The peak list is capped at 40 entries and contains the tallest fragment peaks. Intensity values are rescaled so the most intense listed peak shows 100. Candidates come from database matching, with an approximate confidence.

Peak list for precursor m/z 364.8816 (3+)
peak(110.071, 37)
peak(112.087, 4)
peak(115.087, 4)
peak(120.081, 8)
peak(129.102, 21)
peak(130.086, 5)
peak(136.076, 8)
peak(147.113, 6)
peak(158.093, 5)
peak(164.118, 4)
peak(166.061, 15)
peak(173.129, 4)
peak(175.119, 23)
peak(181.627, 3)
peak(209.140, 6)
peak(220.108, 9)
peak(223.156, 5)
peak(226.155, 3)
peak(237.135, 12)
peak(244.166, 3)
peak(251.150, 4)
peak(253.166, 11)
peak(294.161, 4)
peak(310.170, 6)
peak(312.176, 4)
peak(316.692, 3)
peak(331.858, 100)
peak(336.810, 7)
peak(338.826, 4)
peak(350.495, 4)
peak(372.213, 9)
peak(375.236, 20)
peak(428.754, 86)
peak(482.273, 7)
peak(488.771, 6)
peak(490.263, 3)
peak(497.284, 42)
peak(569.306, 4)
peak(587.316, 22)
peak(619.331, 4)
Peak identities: H immonium at 110.07, R-NH3 immonium at 112.09, y1-NH3 at 158.09, y1 at 175.12, a2 at 209.14, internal HL-CO at 223.16, b2 at 237.14, internal HL at 251.15, y5²⁺ at 294.16, y8³⁺ at 331.86, y6²⁺ at 372.21, y3 at 375.24, y7²⁺ at 428.75, internal LRPD at 482.27, y8-NH3²⁺ at 488.77, y4 at 490.26, y8²⁺ at 497.28, y5-H2O at 569.31, y5 at 587.32
Peptide: VHLRPDSLR, probability 99%
Mods: none
Formula: C47H81N17O13
Theoretical neutral mass: 1091.6200 Da
Precursor error: +2.7 ppm
Matched intensity: 75%
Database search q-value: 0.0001
Source protein: Ribonuclease H2 subunit C isoform X1 (Rnaseh2c, A0A9J7JDW6)
Residues: 14-22
Protein's organism: Cricetulus griseus
Order taken from the database: S7-L8

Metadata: Taxon: Cricetulus griseus. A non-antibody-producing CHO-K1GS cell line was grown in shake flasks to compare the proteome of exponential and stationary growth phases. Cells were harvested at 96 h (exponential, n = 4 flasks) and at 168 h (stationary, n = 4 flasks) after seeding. Experimental condition: strain: CHO-K1GS (non-antibody producing); material: cell pellet; medium: CD FortiCHO with 4 mM L-glutamine; treatment: cycloheximide before harvest; dose: 100 µg/ml for 5 min; time: 96 h (exponential phase). Digestion of the proteins employed trypsin. Acquisition details: instrument Orbitrap Eclipse, fragmentation HCD.